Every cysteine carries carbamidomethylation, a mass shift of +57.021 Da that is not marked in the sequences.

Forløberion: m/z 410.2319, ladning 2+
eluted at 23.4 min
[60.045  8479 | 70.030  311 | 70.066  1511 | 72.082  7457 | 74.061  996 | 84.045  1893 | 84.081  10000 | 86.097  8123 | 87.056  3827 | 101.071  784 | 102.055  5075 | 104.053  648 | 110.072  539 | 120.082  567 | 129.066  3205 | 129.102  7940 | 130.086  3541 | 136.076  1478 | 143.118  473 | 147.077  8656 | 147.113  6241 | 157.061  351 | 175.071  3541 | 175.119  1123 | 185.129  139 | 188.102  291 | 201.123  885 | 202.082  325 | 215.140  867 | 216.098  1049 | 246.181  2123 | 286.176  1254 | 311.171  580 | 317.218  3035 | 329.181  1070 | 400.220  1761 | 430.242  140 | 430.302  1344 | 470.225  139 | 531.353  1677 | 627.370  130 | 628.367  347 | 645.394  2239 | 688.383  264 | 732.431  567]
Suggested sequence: SSNTLAVK (almost certain)
Molecular formula: C34H62N10O13
Theoretical neutral mass: 818.4498 Da
Precursor error: -0.7 ppm
Share of listed intensity explained: 82%
Cleavages seen: 7 of 7
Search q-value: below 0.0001
Observed mass: 818.449 Da
Order not fixed by the main ion series: none
Peak annotations:
- 147.11: y1 +K
- 246.18: y2 +V
- 317.22: y3 +A
- 430.30: y4 +L
- 531.35: y5 +T
- 645.39: y6 +N
- 732.43: y7 +S
- 175.07: b2 +SS
- 129.10: y1-H2O
- 130.09: y1-NH3
- 628.37: y6-NH3
- 157.06: b2-H2O
- 60.05: a1
- 147.08: a2
- 185.13: LA internal
- 188.10: NT-CO internal
- 202.08: SN internal
- 215.14: TL internal
- 216.10: NT internal
- 286.18: TLA internal
- 311.17: NTL-H2O internal
- 329.18: NTL internal
- 400.22: NTLA internal
- 72.08: immonium V
- 74.06: immonium T
- 84.08: immonium K-NH3
- 86.10: immonium L/I
- 87.06: immonium N

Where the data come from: Source organism: Arabidopsis thaliana. Sample conditions: strain: Col-0; material: roots; treatment: naphthyl acetic acid; dose: 5 µM; time: 3 days after treatment (17 days growth); medium: 0.3x Murashige and Skoog, 1% sucrose, liquid; extract: anti-GFP co-immunoprecipitation of crosslinked microsomes. The protease used was trypsin. What were the spectra measured on? Q Exactive.